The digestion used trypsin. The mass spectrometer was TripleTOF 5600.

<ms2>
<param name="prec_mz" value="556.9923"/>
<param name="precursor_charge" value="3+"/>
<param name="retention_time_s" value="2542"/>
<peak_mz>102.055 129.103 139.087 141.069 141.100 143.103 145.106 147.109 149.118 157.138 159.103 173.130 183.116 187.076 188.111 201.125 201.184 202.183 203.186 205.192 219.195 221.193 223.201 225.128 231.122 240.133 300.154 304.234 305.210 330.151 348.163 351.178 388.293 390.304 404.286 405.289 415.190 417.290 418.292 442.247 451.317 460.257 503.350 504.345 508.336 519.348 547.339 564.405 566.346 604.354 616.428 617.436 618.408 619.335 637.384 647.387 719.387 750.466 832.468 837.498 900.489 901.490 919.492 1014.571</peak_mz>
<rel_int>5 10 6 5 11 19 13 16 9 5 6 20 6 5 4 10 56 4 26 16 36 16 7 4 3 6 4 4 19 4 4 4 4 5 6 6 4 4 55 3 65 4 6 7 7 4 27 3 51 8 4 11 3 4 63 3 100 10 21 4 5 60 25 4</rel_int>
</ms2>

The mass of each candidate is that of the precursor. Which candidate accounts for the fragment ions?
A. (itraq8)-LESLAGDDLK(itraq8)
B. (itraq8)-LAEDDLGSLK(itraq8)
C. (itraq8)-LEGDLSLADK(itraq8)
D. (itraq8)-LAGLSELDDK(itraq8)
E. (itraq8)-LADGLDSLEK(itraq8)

C

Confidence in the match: almost certain
Labelled peaks: 451.317 (y1) | 566.346 (y2) | 637.384 (y3) | 750.466 (y4) | 837.498 (y5) | 418.292 (b1) | 547.339 (b2) | 604.354 (b3) | 719.387 (b4) | 832.468 (b5) | 919.492 (b6) | 901.490 (b6-H2O) | 1014.571 (b7-H2O) | 390.304 (a1) | 519.348 (a2) | 173.130 (int(LS-CO)) | 201.125 (int(LS)) | 300.154 (int(LAD)) | 102.055 (imm. E) | 305.210 (intact tag)